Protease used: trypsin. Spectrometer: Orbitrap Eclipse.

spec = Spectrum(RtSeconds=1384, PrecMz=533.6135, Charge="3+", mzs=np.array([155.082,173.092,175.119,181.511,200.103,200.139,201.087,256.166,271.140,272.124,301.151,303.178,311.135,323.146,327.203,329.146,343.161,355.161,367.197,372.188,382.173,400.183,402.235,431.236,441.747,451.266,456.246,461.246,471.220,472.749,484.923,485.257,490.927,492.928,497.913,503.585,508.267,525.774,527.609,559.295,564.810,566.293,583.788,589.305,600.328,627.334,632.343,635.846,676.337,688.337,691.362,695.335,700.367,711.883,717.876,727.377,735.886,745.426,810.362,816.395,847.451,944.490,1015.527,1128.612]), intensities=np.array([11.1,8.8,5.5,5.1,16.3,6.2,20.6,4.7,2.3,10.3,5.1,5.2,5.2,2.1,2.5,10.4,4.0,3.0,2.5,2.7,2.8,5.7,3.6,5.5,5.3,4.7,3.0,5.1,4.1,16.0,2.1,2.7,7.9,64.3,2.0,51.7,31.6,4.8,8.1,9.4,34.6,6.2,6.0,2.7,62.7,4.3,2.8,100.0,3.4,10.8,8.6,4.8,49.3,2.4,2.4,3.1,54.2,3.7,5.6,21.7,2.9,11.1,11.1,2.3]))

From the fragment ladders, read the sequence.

The precursor, m/z 533.6135 with charge state 3+, has neutral mass 1597.819 Da.

With water plus a proton (19.018) as the starting point, the y ladder from the C-terminus reads:
y1 175.119: +156.101 = R
y2 303.178: +128.059 = Q
y3 431.236: +128.058 = Q
y4 559.295: +128.059 = Q
y5 688.337: +129.042 = E
y6 816.395: +128.058 = Q
y7 944.490: +128.095 = K
y8 1015.527: +71.037 = A
y9 1128.612: +113.085 = L/I
MH+ - last y ion: 470.21 = a gap, not read here

Here is the b series, read from the N-terminus and starting from a proton (1.007):
b? 200.103: +199.096 = a gap that could be A + Q
b? 329.146: +129.043 = E
b? 400.183: +71.037 = A
b? 471.220: +71.037 = A

Reading, N- to C-terminus: <199.096>EAALAKQEQQQR (unresolved stretches are given as masses). L = Leu or Ile.

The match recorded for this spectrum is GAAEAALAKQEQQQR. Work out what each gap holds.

Gap 199.096 -> GAA (199.096)
Total: 1597.817 Da calculated, 1597.819 Da from the precursor.

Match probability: 0.99
Ion assignments:
m/z 175.119: y1
m/z 303.178: y2
m/z 431.236: y3
m/z 559.295: y4
m/z 688.337: y5
m/z 816.395: y6
m/z 944.490: y7
m/z 472.749: y7 2+
m/z 1015.527: y8
m/z 508.267: y8 2+
m/z 1128.612: y9
m/z 564.810: y9 2+
m/z 600.328: y10 2+
m/z 635.846: y11 2+
m/z 700.367: y12 2+
m/z 735.886: y13 2+
m/z 490.927: y13 3+
m/z 200.103: b3
m/z 329.146: b4
m/z 400.183: b5
m/z 471.220: b6
m/z 456.246: b10 2+
m/z 627.334: y11-NH3 2+
m/z 691.362: y12-H2O 2+
m/z 727.377: y13-NH3 2+
m/z 311.135: b4-H2O
m/z 382.173: b5-H2O
m/z 566.293: b7-H2O
m/z 301.151: a4
m/z 372.188: a5
m/z 527.609: precursor-H2O 3+
m/z 173.092: internal AE-CO
m/z 200.139: internal AK
m/z 201.087: internal AE
m/z 256.166: internal AAL
m/z 272.124: internal AAE
m/z 327.203: internal AALA
m/z 343.161: internal AAEA